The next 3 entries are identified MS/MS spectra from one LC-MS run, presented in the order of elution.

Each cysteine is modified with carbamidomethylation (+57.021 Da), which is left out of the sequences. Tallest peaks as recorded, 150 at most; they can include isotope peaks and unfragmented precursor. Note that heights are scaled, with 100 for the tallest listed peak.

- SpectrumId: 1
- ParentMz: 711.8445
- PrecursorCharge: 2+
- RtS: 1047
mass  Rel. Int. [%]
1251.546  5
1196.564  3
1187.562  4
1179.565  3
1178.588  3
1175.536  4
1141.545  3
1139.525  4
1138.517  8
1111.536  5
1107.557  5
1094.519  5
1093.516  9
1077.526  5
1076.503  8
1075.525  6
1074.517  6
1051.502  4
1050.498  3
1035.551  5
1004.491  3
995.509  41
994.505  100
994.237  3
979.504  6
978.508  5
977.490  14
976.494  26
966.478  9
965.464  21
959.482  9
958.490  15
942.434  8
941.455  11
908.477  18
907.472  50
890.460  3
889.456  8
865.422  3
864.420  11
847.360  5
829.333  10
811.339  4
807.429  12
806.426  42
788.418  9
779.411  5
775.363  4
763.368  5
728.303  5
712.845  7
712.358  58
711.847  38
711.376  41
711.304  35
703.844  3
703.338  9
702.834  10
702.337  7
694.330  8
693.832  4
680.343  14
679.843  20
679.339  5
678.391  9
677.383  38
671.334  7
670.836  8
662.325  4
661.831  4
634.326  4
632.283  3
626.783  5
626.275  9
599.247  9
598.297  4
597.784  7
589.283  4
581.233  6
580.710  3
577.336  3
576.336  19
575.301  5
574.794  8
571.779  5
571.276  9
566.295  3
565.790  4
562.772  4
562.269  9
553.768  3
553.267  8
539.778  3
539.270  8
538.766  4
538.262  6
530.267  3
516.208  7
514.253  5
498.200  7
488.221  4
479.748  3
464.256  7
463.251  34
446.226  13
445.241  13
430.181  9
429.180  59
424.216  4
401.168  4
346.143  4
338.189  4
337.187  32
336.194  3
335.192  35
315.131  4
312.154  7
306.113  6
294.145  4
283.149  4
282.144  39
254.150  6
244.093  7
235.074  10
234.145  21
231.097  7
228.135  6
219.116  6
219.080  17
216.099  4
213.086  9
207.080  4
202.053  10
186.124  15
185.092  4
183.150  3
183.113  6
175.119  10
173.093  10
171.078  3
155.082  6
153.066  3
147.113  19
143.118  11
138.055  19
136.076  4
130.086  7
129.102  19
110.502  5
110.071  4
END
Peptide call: ETVQTTEDQIMK (90%)
Monoisotopic mass: 1421.6708 Da | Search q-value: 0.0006
Ion assignments: parent²⁺ at 711.847, y8 at 965.464, y1-H2O at 129.102, y1 at 147.113, y7 at 864.420, parent-H2O²⁺ at 702.834, b2-H2O at 213.086, y9 at 1093.516, parent-H2O²⁺ isotope at 703.338, y9-NH3 at 1076.503, b2 at 231.097, y1-NH3 at 130.086, b3-H2O at 312.154, y9-H2O²⁺ at 538.262, y6 at 763.368, y9 isotope at 1094.519, y9-H2O²⁺ isotope at 538.766, y5 at 634.326, y7 isotope at 865.422, parent-H2O²⁺ 2nd isotope at 703.844

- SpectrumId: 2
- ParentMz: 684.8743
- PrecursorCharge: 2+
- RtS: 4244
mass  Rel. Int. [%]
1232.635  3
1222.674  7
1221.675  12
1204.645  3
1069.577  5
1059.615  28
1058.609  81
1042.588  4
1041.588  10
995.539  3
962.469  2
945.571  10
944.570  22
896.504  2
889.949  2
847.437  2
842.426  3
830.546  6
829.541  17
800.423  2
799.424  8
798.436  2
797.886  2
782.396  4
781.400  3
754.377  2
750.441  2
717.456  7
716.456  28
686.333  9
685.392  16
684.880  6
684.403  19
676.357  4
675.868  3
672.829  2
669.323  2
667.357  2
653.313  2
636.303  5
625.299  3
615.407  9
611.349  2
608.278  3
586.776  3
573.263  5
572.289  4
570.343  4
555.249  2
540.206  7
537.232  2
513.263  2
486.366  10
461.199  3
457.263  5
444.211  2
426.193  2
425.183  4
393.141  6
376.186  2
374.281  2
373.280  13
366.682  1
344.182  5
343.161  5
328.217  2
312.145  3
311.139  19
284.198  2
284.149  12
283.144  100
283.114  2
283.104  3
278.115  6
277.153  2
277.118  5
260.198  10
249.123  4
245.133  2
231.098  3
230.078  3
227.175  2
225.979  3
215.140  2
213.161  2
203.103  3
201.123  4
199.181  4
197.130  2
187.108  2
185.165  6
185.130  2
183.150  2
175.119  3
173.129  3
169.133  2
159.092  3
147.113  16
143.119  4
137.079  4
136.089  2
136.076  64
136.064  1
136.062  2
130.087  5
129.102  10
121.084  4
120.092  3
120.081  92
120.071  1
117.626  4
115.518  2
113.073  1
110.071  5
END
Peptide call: FYNDLTEILLK (99%)
Monoisotopic mass: 1367.7337 Da | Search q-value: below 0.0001
Ion assignments: a2 at 283.144, immonium F at 120.081, y9 at 1058.609, immonium Y at 136.076, y9 isotope at 1059.615, y6 at 716.456, y8 at 944.570, b2 at 311.139, y7 at 829.541, y1 at 147.113, y3 at 373.280, y10 at 1221.675, a2 isotope at 284.149, y1-H2O at 129.102, y2 at 260.198, y8 isotope at 945.571, y4 at 486.366, y9-NH3 at 1041.588, y5 at 615.407, b4 at 540.206, y6 isotope at 717.456, y10 isotope at 1222.674, internal-YN at 278.115, y7 isotope at 830.546, parent²⁺ at 684.880, internal-YND at 393.141, y1-NH3 at 130.087, internal-LTEI at 457.263, internal-NDL at 343.161, internal-LTE at 344.182, immonium F isotope at 121.084, b3 at 425.183, internal-IL-CO at 199.181, immonium Y isotope at 137.079, y9-NH3 isotope at 1042.588, parent-NH3²⁺ at 676.357, internal-ND at 230.078, internal-TE at 231.098, parent-H2O²⁺ at 675.868, internal-TE-CO at 203.103, b2 isotope at 312.145, internal-LT at 215.140, internal-IL at 227.175, internal-LT-H2O at 197.130, y3 isotope at 374.281, internal-NDLT at 444.211

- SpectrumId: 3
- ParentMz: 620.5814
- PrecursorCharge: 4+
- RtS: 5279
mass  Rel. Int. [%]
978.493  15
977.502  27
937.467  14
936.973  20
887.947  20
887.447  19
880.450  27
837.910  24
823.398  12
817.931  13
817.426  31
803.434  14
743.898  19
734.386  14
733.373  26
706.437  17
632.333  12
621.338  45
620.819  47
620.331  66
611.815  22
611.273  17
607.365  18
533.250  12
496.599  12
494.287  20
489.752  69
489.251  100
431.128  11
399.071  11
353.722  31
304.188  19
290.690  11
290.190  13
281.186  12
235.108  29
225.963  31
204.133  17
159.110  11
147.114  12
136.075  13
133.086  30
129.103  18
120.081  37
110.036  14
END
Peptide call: RVHTIVVSVQHDDFISLEEQK (90%)
Monoisotopic mass: 2478.2867 Da | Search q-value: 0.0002 | Protein: S-adenosylmethionine synthase (mat1a, A0A8D3DH34)
Ion assignments: b2-NH3²⁺ at 120.081, b14²⁺ at 817.426, b6²⁺ at 353.722, y6 at 733.373, y14²⁺ at 837.910, b4 at 494.287, y15²⁺ isotope at 887.947, y16²⁺ at 936.973, y15²⁺ at 887.447, b5²⁺ at 304.188, b13²⁺ at 743.898, b5 at 607.365, y1-H2O at 129.103, b6 at 706.437, y16²⁺ isotope at 937.467, b14²⁺ isotope at 817.931, y1 at 147.114, y4 at 533.250

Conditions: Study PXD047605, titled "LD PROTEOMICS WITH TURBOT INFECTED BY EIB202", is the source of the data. The sample was sourced from Scophthalmus maximus. Experimental condition: material: liver lipid droplets; time: 48 hours post-injection; treatment: PBS injection (control). Enzyme: trypsin. For these measurements the instrument was Q Exactive HF and fragmentation was done by HCD.